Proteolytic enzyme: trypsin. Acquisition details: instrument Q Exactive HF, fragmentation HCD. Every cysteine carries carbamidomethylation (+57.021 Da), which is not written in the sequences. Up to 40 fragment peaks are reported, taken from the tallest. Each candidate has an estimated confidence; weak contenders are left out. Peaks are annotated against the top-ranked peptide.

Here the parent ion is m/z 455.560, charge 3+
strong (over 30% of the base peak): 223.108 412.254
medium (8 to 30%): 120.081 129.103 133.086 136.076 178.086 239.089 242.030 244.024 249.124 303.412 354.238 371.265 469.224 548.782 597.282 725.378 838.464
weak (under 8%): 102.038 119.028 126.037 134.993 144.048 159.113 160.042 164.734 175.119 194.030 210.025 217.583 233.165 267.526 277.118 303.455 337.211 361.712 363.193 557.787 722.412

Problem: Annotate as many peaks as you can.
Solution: a2 at 223.108 | y4 at 597.282 | y5 at 725.378 | immonium Y at 136.076 | y8-H2O++ at 548.782 | y6 at 838.464 | y3 at 469.224 | immonium F at 120.081 | y1 at 175.119 | y8++ at 557.787 | y5++ at 363.193

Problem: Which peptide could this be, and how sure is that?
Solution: SYEFIKQYMR
Est. probability: 0.99

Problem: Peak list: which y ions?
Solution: y1, y3, y4, y5, y6 and y8.

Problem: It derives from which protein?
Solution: [histone H3]-lysine(36) N-trimethyltransferase (Dvir\GJ13235, B4LGJ8), residues 1982 to 1991.